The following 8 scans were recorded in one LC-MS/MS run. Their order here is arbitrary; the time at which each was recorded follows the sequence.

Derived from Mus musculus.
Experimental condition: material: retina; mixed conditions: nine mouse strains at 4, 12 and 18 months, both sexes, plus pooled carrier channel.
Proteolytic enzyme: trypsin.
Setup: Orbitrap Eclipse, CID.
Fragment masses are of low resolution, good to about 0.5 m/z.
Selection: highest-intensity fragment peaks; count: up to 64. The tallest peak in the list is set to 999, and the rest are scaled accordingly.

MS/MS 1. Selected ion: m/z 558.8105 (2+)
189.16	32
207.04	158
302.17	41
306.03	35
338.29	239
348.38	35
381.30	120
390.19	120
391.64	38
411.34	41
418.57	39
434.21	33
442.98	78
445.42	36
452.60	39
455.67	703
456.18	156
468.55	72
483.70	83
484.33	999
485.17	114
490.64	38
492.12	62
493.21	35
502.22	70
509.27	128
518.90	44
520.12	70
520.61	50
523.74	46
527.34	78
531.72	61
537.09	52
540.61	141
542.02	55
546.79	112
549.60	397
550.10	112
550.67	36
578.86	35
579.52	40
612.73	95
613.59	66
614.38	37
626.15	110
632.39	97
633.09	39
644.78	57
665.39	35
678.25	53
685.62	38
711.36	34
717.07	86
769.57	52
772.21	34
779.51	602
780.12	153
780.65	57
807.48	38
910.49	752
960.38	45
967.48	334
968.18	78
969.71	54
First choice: (tmtpro)-LLTFMGM (0.99)
Annotated peaks: b5 = 910.49 | b4 = 779.51 | p-H2O 2+ = 549.60 | b6 = 967.48 | y2 = 207.04 | a1 = 390.19 | y4 = 485.17 | b3 = 632.39
Retention time: 150.7 min

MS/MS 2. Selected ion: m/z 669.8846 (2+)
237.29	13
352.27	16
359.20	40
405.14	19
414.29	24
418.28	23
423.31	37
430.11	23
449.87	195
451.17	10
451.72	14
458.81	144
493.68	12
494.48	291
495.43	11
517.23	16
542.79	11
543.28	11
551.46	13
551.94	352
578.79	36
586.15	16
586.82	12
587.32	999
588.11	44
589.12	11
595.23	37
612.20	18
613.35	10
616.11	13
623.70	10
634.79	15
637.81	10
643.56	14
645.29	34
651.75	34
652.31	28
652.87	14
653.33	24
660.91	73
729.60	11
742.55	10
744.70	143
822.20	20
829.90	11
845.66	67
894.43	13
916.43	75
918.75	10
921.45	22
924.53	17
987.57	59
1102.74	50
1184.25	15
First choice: (tmtpro)-IVQVTAADAF (0.99)
Annotated peaks: y5 = 494.48 | b4 = 744.70 | b6 = 916.43 | p-H2O 2+ = 660.91 | b5 = 845.66 | b7 = 987.57 | b8 = 1102.74 | y6 = 595.23 | y4 = 423.31 | b3 = 645.29 | b1 = 418.28 | y9 = 921.45 | y8 = 822.20 | y5 M+1 = 495.43
Retention time: 110.5 min

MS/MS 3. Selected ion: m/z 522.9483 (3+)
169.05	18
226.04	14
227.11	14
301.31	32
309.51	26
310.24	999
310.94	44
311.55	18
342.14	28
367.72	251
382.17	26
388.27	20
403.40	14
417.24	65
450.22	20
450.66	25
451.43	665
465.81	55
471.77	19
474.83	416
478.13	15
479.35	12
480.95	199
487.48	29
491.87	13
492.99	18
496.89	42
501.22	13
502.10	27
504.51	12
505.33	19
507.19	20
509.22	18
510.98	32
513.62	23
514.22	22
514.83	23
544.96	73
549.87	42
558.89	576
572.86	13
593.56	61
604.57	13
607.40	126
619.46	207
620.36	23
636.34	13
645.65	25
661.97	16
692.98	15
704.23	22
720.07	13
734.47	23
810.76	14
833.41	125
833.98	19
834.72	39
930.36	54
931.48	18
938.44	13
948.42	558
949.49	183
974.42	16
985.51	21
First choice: LMHPQPEDPAK(tmtpro) (0.99)
Annotated peaks: y3 2+ = 310.24 | y1 = 451.43 | b10 2+ = 558.89 | b8 = 948.42 | b8 2+ = 474.83 | y4 2+ = 367.72 | y3 = 619.46 | y6 2+ = 480.95 | b8 M+1 = 949.49 | b5 = 607.40 | b7 = 833.41 | y7 2+ = 544.96 | b7 2+ = 417.24 | y8 2+ = 593.56 | b8-H2O 2+ = 465.81 | b10-H2O 2+ = 549.87 | b3 = 382.17 | y3 M+1 = 620.36 | y4 = 734.47
Retention time: 37.8 min

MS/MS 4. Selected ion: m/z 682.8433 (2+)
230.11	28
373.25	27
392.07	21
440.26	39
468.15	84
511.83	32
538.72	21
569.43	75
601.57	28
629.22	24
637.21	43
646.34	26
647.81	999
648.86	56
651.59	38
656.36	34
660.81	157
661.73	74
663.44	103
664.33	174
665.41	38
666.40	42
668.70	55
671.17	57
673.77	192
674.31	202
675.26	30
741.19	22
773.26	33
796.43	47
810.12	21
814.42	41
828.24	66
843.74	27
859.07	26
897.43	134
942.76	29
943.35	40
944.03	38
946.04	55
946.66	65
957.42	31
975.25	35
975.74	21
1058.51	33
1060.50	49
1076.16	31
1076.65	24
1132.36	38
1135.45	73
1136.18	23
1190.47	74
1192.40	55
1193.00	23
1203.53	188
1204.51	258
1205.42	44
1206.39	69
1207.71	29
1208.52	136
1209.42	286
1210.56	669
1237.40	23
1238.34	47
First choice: (tmtpro)-YTDGSFTNR (0.99)
Annotated peaks: p-H2O 2+ = 673.77 | y6-NH3 = 664.33 | y8 = 897.43 | y6-H2O = 663.44 | b1 = 468.15 | b2 = 569.43 | b8 = 1190.47 | b5 = 828.24 | y7 = 796.43 | b3-H2O = 666.40 | y6-NH3 M+1 = 665.41 | b6 = 975.25 | a3 = 656.36 | b7-H2O = 1058.51 | b6-H2O = 957.42 | b4 = 741.19
Retention time: 47.3 min

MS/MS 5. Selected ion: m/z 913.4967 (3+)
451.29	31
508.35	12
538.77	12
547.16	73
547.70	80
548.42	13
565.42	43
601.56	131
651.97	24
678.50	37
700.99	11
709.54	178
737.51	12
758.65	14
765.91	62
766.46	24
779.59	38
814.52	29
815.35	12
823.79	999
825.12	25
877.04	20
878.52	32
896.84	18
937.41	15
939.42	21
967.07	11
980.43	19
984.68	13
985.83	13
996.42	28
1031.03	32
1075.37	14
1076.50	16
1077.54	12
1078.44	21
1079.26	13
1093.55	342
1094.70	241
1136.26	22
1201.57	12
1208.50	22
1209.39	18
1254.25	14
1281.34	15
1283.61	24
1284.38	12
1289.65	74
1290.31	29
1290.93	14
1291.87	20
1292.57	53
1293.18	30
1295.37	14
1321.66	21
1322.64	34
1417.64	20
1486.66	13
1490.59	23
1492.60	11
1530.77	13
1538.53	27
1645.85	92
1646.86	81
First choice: (tmtpro)-K(tmtpro)FMADTDLDPGC(cam)TLNK(tmtpro) (0.99)
Annotated peaks: b9 2+ = 823.79 | y7 = 1093.55 | y7 M+1 = 1094.70 | a1 or b7 2+ = 709.54 | b5 2+ = 601.56 | b9 = 1645.85 | b9 M+1 = 1646.86 | y7 2+ = 547.70 | b8 2+ = 765.91 | y2 = 565.42 | y4 = 779.59 | y3 = 678.50 | b13 2+ = 1031.03 | y1 = 451.29 | b9-H2O 2+ = 814.52 | y6 = 996.42 | b6 2+ = 651.97 | y8 = 1208.50 | y9 = 1321.66 | y5 = 939.42 | b7 = 1417.64 | y8 M+1 = 1209.39 | b8 = 1530.77
Retention time: 87.1 min

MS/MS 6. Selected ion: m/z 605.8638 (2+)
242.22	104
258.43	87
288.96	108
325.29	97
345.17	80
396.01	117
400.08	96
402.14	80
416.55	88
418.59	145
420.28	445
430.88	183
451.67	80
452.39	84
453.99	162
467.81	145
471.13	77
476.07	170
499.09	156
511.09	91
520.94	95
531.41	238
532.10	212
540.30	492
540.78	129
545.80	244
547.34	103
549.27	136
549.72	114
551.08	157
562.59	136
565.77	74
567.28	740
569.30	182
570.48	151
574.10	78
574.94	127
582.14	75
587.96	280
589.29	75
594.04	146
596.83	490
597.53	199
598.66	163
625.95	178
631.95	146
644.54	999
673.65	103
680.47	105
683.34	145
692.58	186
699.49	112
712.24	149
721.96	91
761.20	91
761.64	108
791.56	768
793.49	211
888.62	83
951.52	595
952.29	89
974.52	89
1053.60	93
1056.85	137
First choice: (tmtpro)-ILIFC(cam)QL (0.99)
Annotated peaks: b3 = 644.54 | b4 = 791.56 | y4 = 567.28 | b5 = 951.52 | p-H2O 2+ = 596.83 | y3 = 420.28 | b2 = 531.41 | y6 = 793.49 | y5 = 680.47 | y2-H2O = 242.22
Retention time: 142.2 min

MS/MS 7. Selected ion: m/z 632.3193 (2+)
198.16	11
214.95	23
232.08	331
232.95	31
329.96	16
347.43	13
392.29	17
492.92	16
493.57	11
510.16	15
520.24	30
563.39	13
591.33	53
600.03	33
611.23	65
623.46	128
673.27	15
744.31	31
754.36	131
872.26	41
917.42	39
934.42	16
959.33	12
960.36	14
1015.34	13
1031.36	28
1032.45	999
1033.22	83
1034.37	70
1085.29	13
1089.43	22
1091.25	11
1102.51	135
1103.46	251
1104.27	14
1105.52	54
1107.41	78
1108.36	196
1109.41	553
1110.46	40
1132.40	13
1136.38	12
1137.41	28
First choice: (tmtpro)-SQAYYDGR (0.99)
Annotated peaks: b6 = 1032.45 | y2 = 232.08 | b4 = 754.36 | p-H2O 2+ = 623.46 | b3 = 591.33 | y7 = 872.26 | b5 = 917.42 | y6 = 744.31 | b2 = 520.24 | b7 = 1089.43
Retention time: 35.3 min

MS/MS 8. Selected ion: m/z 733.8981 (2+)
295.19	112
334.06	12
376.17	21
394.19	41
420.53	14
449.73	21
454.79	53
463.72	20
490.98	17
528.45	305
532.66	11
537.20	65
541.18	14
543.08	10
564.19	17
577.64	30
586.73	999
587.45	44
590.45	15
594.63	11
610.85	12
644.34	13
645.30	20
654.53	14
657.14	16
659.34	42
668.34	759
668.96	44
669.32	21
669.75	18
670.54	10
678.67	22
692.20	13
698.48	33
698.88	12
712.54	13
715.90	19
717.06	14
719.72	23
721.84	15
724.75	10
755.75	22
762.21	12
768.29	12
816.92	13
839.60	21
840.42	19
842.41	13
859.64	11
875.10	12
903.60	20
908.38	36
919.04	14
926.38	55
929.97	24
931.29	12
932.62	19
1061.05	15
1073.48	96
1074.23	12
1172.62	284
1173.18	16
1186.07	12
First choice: (tmtpro)-ASTQFSFVYL (0.99)
Annotated peaks: b8 = 1172.62 | y2 = 295.19 | b7 = 1073.48 | b6 = 926.38 | y3 = 394.19 | b6-H2O = 908.38 | b5 = 839.60 | y7 = 903.60
Retention time: 130.1 min